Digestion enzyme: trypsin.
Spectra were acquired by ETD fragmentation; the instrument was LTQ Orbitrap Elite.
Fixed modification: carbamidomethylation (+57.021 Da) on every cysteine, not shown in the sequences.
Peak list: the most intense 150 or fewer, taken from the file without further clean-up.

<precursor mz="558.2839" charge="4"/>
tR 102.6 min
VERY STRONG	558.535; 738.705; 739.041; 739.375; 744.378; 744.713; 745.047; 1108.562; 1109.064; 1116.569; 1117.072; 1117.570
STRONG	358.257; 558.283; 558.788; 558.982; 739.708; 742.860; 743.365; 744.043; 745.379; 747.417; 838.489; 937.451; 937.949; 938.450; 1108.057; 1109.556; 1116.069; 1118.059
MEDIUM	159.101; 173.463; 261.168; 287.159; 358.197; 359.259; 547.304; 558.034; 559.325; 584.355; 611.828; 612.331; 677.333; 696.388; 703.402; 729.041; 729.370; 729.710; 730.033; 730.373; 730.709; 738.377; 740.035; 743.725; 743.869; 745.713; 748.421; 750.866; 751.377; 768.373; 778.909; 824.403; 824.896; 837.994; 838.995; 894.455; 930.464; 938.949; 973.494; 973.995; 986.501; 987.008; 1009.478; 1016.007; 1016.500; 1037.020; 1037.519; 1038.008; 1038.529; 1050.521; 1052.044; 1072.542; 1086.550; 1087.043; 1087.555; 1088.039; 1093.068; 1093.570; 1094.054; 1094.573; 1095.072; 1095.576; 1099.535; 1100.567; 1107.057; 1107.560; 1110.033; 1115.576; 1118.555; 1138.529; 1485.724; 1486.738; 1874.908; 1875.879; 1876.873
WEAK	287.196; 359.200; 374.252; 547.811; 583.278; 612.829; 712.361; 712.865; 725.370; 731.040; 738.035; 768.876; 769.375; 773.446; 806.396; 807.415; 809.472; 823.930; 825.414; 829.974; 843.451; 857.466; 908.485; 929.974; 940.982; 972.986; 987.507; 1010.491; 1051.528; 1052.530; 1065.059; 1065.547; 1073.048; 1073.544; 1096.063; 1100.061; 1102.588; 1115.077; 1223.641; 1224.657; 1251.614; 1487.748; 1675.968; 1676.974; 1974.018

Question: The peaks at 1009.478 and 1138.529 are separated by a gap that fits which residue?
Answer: The match is glutamate (E): gap 129.051, residue mass 129.043.

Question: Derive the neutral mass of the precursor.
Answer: M = (m/z − 1.00728) × 4 = 2229.106 Da.

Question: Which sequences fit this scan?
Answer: ALREPYM[Oxidation]DEIFHLPQAQR
Chance of being right: 99%
Alternatives: none close

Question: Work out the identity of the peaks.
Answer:
159.101 z1
287.159 z2
358.197 z3
358.257 c3
359.200 z3 13C
359.259 c3 13C
547.304 z9^2+
547.811 z9^2+ 13C
558.283 precursor^4+
558.535 precursor^4+ 13C
558.788 precursor^4+ 13C2
584.355 c5
611.828 z10^2+
612.331 z10^2+ 13C
612.829 z10^2+ 13C2
677.333 z16^3+
696.388 z6
744.043 precursor^3+
744.378 precursor^3+ 13C
744.713 precursor^3+ 13C2
745.047 precursor^3+ 13C3
747.417 c6
748.421 c6 13C
768.373 c12^2+
768.876 c12^2+ 13C
769.375 c12^2+ 13C2
824.403 z13^2+
894.455 c7
937.451 z15^2+
937.949 z15^2+ 13C
938.450 z15^2+ 13C2
938.949 z15^2+ 13C3
972.986 c16^2+
973.494 c16^2+ 13C
973.995 c16^2+ 13C2
1009.478 c8
1037.020 c17^2+
1037.519 c17^2+ 13C
1138.529 c9
1251.614 c10
1485.724 z12+H
1486.738 z12+H 13C
1487.748 z12+H 13C2